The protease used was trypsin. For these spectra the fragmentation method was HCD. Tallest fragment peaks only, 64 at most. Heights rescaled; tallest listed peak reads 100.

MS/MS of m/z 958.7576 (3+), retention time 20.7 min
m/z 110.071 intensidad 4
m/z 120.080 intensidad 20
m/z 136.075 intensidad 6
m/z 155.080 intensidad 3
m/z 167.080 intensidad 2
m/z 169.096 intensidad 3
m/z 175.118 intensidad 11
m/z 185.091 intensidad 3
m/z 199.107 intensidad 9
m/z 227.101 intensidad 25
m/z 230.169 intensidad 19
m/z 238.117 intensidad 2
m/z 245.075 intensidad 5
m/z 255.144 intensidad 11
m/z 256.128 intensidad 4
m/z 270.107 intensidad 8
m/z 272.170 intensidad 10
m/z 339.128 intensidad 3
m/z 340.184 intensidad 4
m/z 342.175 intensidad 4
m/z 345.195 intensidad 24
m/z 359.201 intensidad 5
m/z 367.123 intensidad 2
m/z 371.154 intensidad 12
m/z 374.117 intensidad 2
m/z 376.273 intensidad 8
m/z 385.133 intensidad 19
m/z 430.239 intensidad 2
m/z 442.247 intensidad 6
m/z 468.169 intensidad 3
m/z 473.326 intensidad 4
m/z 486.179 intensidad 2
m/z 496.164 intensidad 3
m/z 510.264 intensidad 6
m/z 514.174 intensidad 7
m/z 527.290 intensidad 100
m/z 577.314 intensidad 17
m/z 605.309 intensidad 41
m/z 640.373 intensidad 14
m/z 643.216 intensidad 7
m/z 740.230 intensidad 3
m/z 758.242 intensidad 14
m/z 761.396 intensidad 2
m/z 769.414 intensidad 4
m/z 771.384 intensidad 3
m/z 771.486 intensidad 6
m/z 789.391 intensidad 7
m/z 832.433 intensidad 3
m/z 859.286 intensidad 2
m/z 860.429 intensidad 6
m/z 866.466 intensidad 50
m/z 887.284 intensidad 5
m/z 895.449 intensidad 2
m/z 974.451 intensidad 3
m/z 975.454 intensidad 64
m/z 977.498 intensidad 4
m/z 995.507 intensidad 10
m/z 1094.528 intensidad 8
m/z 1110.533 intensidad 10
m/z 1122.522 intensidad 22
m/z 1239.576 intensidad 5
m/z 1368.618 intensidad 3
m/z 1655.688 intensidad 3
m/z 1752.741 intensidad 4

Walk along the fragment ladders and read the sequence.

Neutral mass 2873.251 Da (precursor m/z 958.7576, 3+).

y-ion series, C-terminus onward, starting at 19.018 (water plus a proton):
y1 175.118: +156.100 = R
y2 272.170: +97.052 = P
y3 359.201: +87.031 = S
y4 430.239: +71.038 = A
y5 527.290: +97.051 = P
y6 640.373: +113.083 = L/I
y7 769.414: +129.041 = E
y8 866.466: +97.052 = P
y9 995.507: +129.041 = E
y10 1110.533: +115.026 = D
y11 1239.576: +129.043 = E
y12 1368.618: +129.042 = E
y ion 1655.688: +287.070 = a gap (residues unknown)
y ion 1752.741: +97.053 = P
MH+ exceeds the last y ion by 1121.52, corresponding to a gap (residues unknown)

b series from the N-terminal end, starting value H+ (1.007):
b1 345.195: +344.188 = D with the terminal +229.16
b2 442.247: +97.052 = P
b3 605.309: +163.062 = Y
b5 789.391: +184.082 = perhaps P + S (order unknown)
b6 860.429: +71.038 = A
b7 975.454: +115.025 = D
b8 1122.522: +147.068 = F

Reading, N- to C-terminus: (+229.16)-DPY<184.082>ADFP<287.070>EEDEPELPASPR (unresolved stretches are given as masses). Each L may be isoleucine.

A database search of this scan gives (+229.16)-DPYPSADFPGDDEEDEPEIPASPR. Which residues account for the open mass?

PS accounts for the 184.082 gap (calc. 184.085).
GDD accounts for the 287.070 gap (calc. 287.075).
The whole peptide comes to 2873.272 Da, against 2873.251 measured.

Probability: 99%
Fragment ions: 175.118 y1, 272.170 y2, 359.201 y3, 430.239 y4, 527.290 y5, 640.373 y6, 769.414 y7, 866.466 y8, 995.507 y9, 1110.533 y10, 1239.576 y11, 1368.618 y12, 1655.688 y15, 1752.741 y16, 345.195 b1, 442.247 b2, 605.309 b3, 789.391 b5, 860.429 b6, 975.454 b7, 1122.522 b8, 255.144 y2-NH3, 342.175 y3-NH3, 510.264 y5-NH3, 977.498 y9-H2O, 771.384 b5-H2O, 577.314 a3, 761.396 a5, 832.433 a6, 1094.528 a8, 155.080 internal PG, 167.080 internal PS-H2O, 169.096 internal PA, 185.091 internal PS, 199.107 internal EP-CO, 227.101 internal EP, 238.117 internal PSA-H2O, 245.075 internal DE, 256.128 internal PSA, 270.107 internal PGD, 340.184 internal PEI, 371.154 internal PSAD, 374.117 internal DEE, 385.133 internal PGDD, 514.174 internal PGDDE, 643.216 internal PGDDEE, 120.080 Imm-F, 136.075 Imm-Y, 230.169 tag ion